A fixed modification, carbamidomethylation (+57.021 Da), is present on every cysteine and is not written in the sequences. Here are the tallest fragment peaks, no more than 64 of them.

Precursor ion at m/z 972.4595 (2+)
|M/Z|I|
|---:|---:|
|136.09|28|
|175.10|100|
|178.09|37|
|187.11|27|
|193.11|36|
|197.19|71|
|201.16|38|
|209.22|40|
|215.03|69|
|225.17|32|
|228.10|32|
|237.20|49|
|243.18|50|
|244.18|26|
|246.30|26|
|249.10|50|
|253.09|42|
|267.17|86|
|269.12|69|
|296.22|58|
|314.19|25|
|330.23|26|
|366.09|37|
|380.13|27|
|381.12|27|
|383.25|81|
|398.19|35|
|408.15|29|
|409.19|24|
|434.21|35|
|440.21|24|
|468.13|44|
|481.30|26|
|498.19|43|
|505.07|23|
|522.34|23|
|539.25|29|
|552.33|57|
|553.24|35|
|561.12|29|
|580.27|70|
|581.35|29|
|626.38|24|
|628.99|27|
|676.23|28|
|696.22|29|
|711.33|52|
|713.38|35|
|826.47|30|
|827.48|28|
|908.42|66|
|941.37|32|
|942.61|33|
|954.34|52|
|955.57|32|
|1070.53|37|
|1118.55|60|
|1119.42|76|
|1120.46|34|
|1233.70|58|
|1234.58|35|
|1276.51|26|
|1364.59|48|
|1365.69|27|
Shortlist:
* LTVEHMYEDISQDHVK, probability 0.99
Mods: none
Calculated monoisotopic mass: 1942.9095 Da
Precursor error: -2.6 ppm
Explained intensity: 42%
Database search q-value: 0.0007
Protein's organism: Homo sapiens
Precursor neutral mass: 1942.904 Da
Specificity: one end was not made by the enzyme
Assignments: 136.09: imm. Y; 187.11: a2; 197.19: b2-H2O; 215.03: b2; 228.10: y2-H2O; 246.30: y2; 296.22: b3-H2O; 314.19: b3; 383.25: y3; 481.30: y4-NH3; 498.19: y4; 552.33: a5; 580.27: b5; 581.35: b5 isotope; 626.38: y5; 696.22: y6-NH3; 711.33: b6; 713.38: y6; 826.47: y7; 941.37: y8; 1070.53: y9; 1118.55: b9; 1233.70: y10; 1234.58: y10 isotope; 1364.59: y11; 1365.69: y11 isotope

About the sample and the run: Sample source (organism): Homo sapiens. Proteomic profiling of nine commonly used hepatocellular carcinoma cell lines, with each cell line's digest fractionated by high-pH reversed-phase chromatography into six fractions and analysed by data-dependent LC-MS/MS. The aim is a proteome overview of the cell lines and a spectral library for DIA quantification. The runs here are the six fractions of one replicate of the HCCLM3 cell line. Sample details: run type: fraction series; strain: HCCLM3; material: cultured cells; health: hepatocellular carcinoma; medium: DMEM with 10% fetal bovine serum; extract: whole-cell lysate tryptic peptides, high-pH reversed-phase fractionated; fraction: 3. Protease: trypsin. Instrument: Q Exactive HF, HCD. MS2 resolution: low (0.5 m/z tolerance).